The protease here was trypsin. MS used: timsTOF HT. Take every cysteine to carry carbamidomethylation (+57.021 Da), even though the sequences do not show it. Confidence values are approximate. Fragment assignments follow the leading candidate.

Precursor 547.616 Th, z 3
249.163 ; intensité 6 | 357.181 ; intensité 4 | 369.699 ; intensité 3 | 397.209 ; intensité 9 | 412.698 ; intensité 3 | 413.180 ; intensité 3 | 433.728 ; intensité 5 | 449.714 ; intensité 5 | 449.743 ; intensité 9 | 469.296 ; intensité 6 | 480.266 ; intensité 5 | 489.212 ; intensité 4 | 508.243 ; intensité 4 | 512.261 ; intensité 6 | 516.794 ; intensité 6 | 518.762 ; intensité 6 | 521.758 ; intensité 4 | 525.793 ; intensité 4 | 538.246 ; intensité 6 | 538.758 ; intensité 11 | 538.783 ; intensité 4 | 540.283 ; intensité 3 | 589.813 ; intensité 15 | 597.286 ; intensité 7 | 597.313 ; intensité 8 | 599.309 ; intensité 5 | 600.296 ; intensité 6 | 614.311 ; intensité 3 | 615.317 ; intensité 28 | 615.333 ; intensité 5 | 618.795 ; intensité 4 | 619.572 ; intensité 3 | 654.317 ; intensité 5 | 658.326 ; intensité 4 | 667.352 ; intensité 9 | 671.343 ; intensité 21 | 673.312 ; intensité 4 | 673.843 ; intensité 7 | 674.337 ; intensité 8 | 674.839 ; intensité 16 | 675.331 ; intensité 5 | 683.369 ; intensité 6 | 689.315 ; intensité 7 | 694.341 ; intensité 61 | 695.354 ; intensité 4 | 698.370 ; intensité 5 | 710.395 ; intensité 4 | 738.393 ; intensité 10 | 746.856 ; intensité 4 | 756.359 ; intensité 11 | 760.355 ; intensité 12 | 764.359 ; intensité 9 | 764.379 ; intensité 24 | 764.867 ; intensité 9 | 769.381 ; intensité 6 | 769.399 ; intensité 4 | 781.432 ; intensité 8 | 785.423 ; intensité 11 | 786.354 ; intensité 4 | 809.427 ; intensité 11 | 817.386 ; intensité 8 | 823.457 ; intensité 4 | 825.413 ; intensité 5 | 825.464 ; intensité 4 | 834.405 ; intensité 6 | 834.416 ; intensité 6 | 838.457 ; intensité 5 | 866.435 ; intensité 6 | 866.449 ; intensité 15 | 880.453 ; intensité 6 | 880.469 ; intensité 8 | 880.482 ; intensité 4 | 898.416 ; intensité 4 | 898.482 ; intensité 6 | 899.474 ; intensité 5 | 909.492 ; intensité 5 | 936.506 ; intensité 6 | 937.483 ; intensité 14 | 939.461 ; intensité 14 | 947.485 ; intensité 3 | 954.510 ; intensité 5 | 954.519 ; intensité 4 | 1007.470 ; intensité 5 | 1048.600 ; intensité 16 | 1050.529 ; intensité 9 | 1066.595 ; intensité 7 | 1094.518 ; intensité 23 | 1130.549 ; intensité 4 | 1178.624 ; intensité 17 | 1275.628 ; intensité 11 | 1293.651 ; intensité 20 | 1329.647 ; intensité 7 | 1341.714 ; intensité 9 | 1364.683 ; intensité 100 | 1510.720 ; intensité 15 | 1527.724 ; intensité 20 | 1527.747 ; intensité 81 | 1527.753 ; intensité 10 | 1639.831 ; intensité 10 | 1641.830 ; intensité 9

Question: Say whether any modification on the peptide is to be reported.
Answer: No, none to report.

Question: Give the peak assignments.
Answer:
* 397.21 = y3 +YSK
* 597.29 = y5 +AE
* 694.34 = y6 +P
* 1050.53 = y9 +NNK
* 1178.62 = y10 +K
* 589.81 = y10^2
* 1293.65 = y11 +D
* 1364.68 = y12 +A
* 1527.75 = y13 +Y
* 764.38 = y13^2
* 947.49 = b8
* 508.24 = y4-18
* 1275.63 = y11-18
* 673.84 = y12-18^2
* 674.34 = y12-17^2
* 1510.72 = y13-17
* 614.31 = b11-17^2
* 695.35 = b12-18^2
* 249.16 = a2

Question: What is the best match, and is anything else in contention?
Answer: IYADKNNKPAEYSK, 0.99

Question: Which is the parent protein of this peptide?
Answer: Dipeptidyl-peptidase (D1632_14850, A0A3M7L9F0), residues 224 to 237 (shared; other genes: 1).

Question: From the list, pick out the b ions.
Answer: b8.